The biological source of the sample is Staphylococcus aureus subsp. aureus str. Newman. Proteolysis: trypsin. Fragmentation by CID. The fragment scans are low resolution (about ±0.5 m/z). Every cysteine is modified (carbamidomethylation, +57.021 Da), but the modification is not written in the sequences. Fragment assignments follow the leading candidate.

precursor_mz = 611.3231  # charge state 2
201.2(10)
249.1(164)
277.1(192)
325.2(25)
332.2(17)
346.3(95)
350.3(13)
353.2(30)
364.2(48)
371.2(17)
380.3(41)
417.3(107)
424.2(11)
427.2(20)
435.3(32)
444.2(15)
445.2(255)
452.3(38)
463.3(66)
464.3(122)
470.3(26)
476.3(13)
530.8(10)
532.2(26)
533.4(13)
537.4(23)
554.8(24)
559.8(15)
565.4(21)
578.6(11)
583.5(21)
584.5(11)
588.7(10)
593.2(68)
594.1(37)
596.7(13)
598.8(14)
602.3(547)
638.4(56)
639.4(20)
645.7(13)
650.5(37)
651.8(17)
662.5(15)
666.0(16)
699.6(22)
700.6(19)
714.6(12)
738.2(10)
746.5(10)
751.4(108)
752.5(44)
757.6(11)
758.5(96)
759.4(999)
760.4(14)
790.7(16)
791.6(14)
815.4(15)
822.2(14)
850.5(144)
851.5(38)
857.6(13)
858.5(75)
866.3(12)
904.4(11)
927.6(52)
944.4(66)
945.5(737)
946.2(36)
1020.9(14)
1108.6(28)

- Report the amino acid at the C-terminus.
  Lysine, i.e. K.

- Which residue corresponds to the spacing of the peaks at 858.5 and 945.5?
  The difference is 87.0, which corresponds to serine (S), residue mass 87.0.

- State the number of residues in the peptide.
  10 amino acid residues.

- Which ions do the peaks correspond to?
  {"a2": 249.1, "b2": 277.1, "b3-H2O": 346.3, "b3": 364.2, "y6^2+": 380.3, "a4": 435.3, "b4-H2O": 445.2, "b4": 463.3, "y8-H2O^2+": 464.3, "y9^2+": 554.8, "p-H2O^2+": 602.3, "y6": 759.4, "y6 13C": 760.4, "y7": 858.5, "y8-H2O": 927.6, "y8": 945.5, "y9": 1108.6}

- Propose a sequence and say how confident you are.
  LYSVPWGTYK[+8.0142]
Estimated confidence: 99%